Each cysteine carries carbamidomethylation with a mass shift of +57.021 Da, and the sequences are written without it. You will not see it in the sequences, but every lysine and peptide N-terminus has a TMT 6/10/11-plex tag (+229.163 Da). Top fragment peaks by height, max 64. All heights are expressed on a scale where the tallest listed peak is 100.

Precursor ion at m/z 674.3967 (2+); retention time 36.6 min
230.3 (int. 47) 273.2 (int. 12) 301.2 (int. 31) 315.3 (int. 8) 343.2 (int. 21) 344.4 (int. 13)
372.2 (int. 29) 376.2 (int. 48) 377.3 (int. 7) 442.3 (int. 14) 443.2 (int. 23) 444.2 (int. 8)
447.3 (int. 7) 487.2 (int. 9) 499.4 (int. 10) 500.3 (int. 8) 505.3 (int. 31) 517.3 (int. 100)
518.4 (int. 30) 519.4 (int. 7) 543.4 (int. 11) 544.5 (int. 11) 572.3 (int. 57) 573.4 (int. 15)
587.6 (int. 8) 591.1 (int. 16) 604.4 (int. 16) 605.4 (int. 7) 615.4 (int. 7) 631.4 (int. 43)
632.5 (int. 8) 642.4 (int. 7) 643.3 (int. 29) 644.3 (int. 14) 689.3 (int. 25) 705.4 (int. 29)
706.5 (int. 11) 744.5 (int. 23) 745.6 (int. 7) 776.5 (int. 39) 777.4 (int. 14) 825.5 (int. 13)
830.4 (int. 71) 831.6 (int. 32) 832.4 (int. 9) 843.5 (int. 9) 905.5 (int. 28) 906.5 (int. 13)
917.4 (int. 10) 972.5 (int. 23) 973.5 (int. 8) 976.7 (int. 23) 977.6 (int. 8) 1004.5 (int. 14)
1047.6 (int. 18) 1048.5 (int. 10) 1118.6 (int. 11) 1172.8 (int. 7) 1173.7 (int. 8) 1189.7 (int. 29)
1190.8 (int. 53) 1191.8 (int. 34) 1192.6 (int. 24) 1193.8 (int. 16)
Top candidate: AAAEATVEK [99%]
Formula: C53[13C]8H104N12[15N]2O19 | Precursor mass error: -1.7 ppm | Intensity explained: 44% | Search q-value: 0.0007 | From protein: Uncharacterized protein (PECAL_3P24740, A0A8J2WZL2)
Fragment annotation:
572.3 → b4
376.2 → y1
776.5 → y5
301.2 → b1
505.3 → y2
705.4 → y4
372.2 → b2
643.3 → b5
905.5 → y6
744.5 → b6
972.5 → b8
443.2 → b3
1047.6 → y8
604.4 → y3
573.4 → b4 isotope
777.4 → y5 isotope
644.3 → b5 isotope
825.5 → b7-H2O
906.5 → y6 isotope
273.2 → a1
706.5 → y4 isotope
1048.5 → y8 isotope
843.5 → b7
444.2 → b3 isotope
973.5 → b8 isotope
745.6 → b6 isotope
377.3 → y1 isotope
615.4 → a5
605.4 → y3 isotope

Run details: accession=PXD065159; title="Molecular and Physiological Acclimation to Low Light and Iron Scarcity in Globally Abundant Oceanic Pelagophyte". This sample is of Pelagomonas calceolata origin. Digestion protease: trypsin. For these measurements the instrument was LTQ Orbitrap Velos and fragmentation was done by CID. MS2 resolution: low (0.5 m/z tolerance).